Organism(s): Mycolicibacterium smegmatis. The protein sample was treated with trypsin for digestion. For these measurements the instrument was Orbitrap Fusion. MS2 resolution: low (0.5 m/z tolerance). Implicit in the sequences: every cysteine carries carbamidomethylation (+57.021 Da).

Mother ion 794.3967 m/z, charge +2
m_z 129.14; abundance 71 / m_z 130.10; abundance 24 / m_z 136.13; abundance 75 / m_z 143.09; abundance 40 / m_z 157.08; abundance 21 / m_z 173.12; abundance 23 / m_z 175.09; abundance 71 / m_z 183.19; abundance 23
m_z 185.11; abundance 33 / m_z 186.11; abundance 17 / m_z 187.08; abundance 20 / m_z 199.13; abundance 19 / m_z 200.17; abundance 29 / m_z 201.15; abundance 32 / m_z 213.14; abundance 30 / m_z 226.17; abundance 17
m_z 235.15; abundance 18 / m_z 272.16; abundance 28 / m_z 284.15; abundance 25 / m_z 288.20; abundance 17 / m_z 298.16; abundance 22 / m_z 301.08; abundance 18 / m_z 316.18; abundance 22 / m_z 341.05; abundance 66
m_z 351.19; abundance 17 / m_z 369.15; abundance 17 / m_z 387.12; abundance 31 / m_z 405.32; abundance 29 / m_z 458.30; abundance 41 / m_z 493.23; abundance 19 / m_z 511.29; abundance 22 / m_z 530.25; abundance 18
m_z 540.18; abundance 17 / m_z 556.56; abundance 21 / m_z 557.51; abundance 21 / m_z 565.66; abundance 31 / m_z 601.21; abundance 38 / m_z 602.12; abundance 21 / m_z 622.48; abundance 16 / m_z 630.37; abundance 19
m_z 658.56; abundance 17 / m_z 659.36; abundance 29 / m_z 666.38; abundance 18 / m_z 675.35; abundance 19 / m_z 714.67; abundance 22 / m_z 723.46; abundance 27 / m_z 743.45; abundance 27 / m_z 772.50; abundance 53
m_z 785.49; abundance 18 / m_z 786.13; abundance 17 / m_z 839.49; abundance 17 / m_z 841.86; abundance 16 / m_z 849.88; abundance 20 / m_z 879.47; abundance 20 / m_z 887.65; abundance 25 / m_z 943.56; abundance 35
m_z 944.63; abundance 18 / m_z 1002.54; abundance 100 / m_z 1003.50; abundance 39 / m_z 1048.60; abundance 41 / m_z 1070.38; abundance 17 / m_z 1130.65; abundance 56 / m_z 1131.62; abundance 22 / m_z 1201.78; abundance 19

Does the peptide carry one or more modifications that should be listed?
No, none to report.

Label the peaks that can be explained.
| m/z | ion |
|---|---|
| 175.09 | y1 +R |
| 288.20 | y2 +L |
| 659.36 | y5 +EEL |
| 772.50 | y6 +I |
| 887.65 | y7 +D |
| 1002.54 | y8 +D |
| 1130.65 | y9 +K |
| 1201.78 | y10 +A |
| 601.21 | y10²⁺ |
| 723.46 | y12²⁺ +ED |
| 143.09 | b2 +AA |
| 272.16 | b3 +E |
| 387.12 | b4 +D |
| 458.30 | b5 +A |
| 351.19 | b7²⁺ +KD |
| 157.08 | y1-H2O |
| 369.15 | b4-H2O |
| 785.49 | prec-H2O²⁺ |
| 1003.50 | y8 M+1 |
| 1131.62 | y9 M+1 |

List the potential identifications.
AAEDAKDDIEELLR (near certain, 99%)

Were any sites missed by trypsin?
After K6; 1 in total.

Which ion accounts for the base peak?
m/z 1002.54 is assigned as y8, that is, the last 8 residues (DDIEELLR), charge 1+.

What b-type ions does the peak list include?
b2, b3, b4, b5 and b7.

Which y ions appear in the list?
y1, y2, y5, y6, y7, y8, y9, y10 and y12.